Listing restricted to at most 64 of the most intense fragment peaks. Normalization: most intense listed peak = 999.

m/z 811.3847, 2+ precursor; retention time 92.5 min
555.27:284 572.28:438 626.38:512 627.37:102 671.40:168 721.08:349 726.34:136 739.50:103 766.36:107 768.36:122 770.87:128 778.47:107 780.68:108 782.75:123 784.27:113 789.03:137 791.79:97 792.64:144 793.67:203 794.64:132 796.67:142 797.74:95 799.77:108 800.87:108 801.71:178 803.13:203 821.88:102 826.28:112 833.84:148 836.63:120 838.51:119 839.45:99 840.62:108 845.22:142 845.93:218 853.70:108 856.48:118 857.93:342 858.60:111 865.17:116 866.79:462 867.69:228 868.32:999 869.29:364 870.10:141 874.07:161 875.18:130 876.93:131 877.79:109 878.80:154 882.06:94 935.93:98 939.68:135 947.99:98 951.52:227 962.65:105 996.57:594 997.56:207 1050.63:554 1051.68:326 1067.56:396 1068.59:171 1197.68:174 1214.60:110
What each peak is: 572.28 y4 | 671.40 y5 +V | 996.57 y8 +PDL | 1067.56 y9 +A | 1214.60 y10 +F | 626.38 b5 | 838.51 b7 +PD | 951.52 b8 +L | 1050.63 b9 +V | 1197.68 b10 +F | 555.27 b4 or y4-NH3 | 627.37 b5+i | 997.56 y8+i | 1051.68 b9+i | 1068.59 y9+i
Proposed sequence: MLYFAPDLVFNEY, 99%
Modifications: none | Precursor error: +0.9 ppm | Backbone bonds with an ion: 7 of 12 | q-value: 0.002 | From protein: Androgen receptor (AR, P10275) | Position in protein: 762-774 | Taxon: Homo sapiens | Peptide ends: one end was not made by the enzyme

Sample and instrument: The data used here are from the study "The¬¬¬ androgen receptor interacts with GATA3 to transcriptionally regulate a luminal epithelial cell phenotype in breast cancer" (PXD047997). Organism: Homo sapiens. The sample: material: breast cancer cell line chromatin; extract: chromatin immunoprecipitation (RIME). Proteolysis: trypsin. The mass spectrometer used was LTQ Orbitrap Velos, with CID as the fragmentation method. Fragment m/z values are accurate only to about 0.5.